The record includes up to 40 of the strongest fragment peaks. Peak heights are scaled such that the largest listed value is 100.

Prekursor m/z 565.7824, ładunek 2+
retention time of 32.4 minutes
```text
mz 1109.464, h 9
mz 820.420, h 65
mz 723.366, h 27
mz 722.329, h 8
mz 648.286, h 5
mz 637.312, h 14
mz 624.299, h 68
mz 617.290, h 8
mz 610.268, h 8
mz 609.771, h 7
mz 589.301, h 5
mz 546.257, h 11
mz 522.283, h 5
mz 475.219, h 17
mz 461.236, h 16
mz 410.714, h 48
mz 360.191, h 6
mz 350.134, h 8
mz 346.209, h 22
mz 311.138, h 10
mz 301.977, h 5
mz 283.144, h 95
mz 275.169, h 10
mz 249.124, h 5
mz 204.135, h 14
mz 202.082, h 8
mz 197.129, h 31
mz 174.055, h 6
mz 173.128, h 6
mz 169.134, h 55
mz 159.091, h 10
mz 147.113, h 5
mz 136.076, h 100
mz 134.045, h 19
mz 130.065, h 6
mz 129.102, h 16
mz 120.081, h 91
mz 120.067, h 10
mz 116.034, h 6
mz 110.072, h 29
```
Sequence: YFPVYDAAGK (99%)
Formula: C55H75N11O15
Calculated mass: 1129.5444 Da
Precursor error: +5.2 ppm
Backbone bonds with an ion: 8 of 9
Observed mass: 1129.550 Da
Residues the ladder does not order: Y1-F2
Fragment annotation:
```text
mz 1109.464, h 9, ion none
mz 820.420, h 65, ion y8
mz 723.366, h 27, ion y7
mz 722.329, h 8, ion none
mz 648.286, h 5, ion none
mz 637.312, h 14, ion none
mz 624.299, h 68, ion y6
mz 617.290, h 8, ion int PVYDAA
mz 610.268, h 8, ion none
mz 609.771, h 7, ion none
mz 589.301, h 5, ion none
mz 546.257, h 11, ion int PVYDA
mz 522.283, h 5, ion none
mz 475.219, h 17, ion int PVYD
mz 461.236, h 16, ion y5
mz 410.714, h 48, ion y8²⁺
mz 360.191, h 6, ion int PVY
mz 350.134, h 8, ion int YDA
mz 346.209, h 22, ion y4
mz 311.138, h 10, ion b2
mz 301.977, h 5, ion none
mz 283.144, h 95, ion a2
mz 275.169, h 10, ion y3
mz 249.124, h 5, ion none
mz 204.135, h 14, ion y2
mz 202.082, h 8, ion none
mz 197.129, h 31, ion int PV
mz 174.055, h 6, ion none
mz 173.128, h 6, ion none
mz 169.134, h 55, ion int PV-CO
mz 159.091, h 10, ion none
mz 147.113, h 5, ion y1
mz 136.076, h 100, ion imm. Y
mz 134.045, h 19, ion none
mz 130.065, h 6, ion none
mz 129.102, h 16, ion y1-H2O
mz 120.081, h 91, ion imm. F
mz 120.067, h 10, ion none
mz 116.034, h 6, ion none
mz 110.072, h 29, ion none
```

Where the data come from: Proteolytic enzyme: trypsin. Spectra were acquired by HCD fragmentation; the instrument was Q Exactive.